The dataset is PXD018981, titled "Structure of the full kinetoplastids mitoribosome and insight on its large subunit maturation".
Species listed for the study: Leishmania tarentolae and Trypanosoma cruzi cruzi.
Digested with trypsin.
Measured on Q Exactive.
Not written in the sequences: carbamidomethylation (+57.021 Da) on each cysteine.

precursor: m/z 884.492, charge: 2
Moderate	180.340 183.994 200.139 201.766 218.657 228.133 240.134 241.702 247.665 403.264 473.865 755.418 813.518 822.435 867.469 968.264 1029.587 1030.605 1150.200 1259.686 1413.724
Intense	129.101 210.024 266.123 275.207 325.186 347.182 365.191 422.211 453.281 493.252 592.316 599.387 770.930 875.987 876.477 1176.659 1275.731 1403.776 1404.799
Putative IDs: {"NLHGAVFTDLTPVQKK": "confident, 99%"}
Modifications: none
Chemical formula: C80H130N22O23
Matched intensity: 73%
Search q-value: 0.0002
Neutral mass: 1766.969 Da
Order not shown by the fragments: N1-L2, T8-D9, L10-T11, P12-V13
Ion assignments:
275.207,y2
403.264,y3
599.387,y5
813.518,y7
1029.587,y9
1176.659,y10
1275.731,y11
1403.776,y13
770.930,y14(2+)
228.133,b2
365.191,b3
422.211,b4
493.252,b5
592.316,b6
129.101,y1-H2O
347.182,b3-H2O
822.435,b8-H2O
200.139,a2
875.987,precursor-NH3(2+)
266.123,int(HGA)
325.186,int(PVQ)
453.281,int(PVQK)